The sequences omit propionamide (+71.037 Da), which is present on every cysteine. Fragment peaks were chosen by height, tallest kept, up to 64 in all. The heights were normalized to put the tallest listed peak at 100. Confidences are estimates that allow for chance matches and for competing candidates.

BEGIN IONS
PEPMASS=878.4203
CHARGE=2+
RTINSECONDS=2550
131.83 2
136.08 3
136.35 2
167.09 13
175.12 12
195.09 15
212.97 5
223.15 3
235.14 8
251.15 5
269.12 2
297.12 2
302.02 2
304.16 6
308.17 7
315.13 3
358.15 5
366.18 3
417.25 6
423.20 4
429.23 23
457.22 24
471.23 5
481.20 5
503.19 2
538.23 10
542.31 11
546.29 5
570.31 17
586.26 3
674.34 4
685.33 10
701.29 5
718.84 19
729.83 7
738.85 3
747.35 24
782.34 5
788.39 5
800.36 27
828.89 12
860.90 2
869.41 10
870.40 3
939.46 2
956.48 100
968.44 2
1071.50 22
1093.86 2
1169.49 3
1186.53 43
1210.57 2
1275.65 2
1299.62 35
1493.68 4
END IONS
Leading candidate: VYGHLDDPANQEIER
ID confidence: very high, 99%
Other possibilities: none found
Modifications: none | Elemental formula: C75H114N22O27 | Calculated monoisotopic mass: 1754.8224 Da | Error: +2.1 ppm | Share of listed intensity explained: 90% | Bond coverage: 13 of 14 | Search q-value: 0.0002 | Source protein: Aconitate hydratase, mitochondrial (ACO2, P20004) | Observed mass: 1754.826 Da | Peptide ends: one end was not made by the enzyme
Fragment matches: [(175.12, "y1"), (304.16, "y2"), (417.25, "y3"), (546.29, "y4"), (674.34, "y5"), (788.39, "y6"), (956.48, "y8"), (1071.50, "y9"), (1186.53, "y10"), (1299.62, "y11"), (718.84, "y12^2+"), (1493.68, "y13"), (747.35, "y13^2+"), (828.89, "y14^2+"), (457.22, "b4"), (570.31, "b5"), (685.33, "b6"), (800.36, "b7"), (968.44, "b9"), (939.46, "y8-17"), (782.34, "b7-18"), (235.14, "a2"), (429.23, "a4"), (542.31, "a5"), (869.41, "prec-18^2+"), (167.09, "int GH-28"), (195.09, "int GH"), (223.15, "int HL-28"), (251.15, "int HL"), (308.17, "int GHL"), (358.15, "int YGH"), (366.18, "int HLD"), (423.20, "int GHLD"), (471.23, "int YGHL"), (481.20, "int HLDD"), (136.08, "Y immonium")]

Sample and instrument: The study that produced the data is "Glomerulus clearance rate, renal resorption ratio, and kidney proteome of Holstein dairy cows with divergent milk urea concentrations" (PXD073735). Sample origin: Bos taurus. Sample conditions: strain: German Holstein; material: kidney cortex and medulla; medium: total mixed ration, 15% crude protein. The sample was digested using trypsin. Analysis was carried out on Q Exactive HF.